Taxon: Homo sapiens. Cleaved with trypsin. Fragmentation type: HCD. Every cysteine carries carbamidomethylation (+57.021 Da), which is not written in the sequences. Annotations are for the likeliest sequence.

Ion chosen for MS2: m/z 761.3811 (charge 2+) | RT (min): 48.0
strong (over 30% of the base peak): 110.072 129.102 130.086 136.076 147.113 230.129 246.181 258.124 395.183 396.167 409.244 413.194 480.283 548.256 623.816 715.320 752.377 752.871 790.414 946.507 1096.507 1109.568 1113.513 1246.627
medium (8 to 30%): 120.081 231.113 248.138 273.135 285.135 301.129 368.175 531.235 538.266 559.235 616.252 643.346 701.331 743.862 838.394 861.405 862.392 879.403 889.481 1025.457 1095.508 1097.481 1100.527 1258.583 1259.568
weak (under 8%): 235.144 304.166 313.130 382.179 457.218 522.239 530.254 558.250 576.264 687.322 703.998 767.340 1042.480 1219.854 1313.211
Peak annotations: 147.113 [y1], 246.181 [y2], 409.244 [y3], 480.283 [y4], 643.346 [y5], 790.414 [y6], 889.481 [y7], 946.507 [y8], 1109.568 [y9], 1246.627 [y10], 623.816 [y10++], 413.194 [b3], 1042.480 [b8], 1113.513 [b9], 129.102 [y1-H2O], 130.086 [y1-NH3], 258.124 [b2-H2O], 395.183 [b3-H2O], 396.167 [b3-NH3], 558.250 [b4-H2O], 559.235 [b4-NH3], 616.252 [b5-NH3], 715.320 [b6-NH3], 861.405 [b7-H2O], 862.392 [b7-NH3], 1025.457 [b8-NH3], 1095.508 [b9-H2O], 548.256 [b9-H2O++], 248.138 [a2], 752.377 [p-H2O++], 752.871 [p-NH3++], 273.135 [int HY-CO], 285.135 [int FH], 301.129 [int HY], 304.166 [int GVF], 382.179 [int FYA], 457.218 [int HYGV], 110.072 [imm H], 120.081 [imm F], 136.076 [imm Y]
Sequences that fit:
- QFHYGVFYAYVK [0.99]
Mods: none; Molecular formula: C77H100N16O17; Error: +1.6 ppm; Cleavages seen: 10 of 11; Taxon: Homo sapiens; Stretches of unproven order: Q1-F2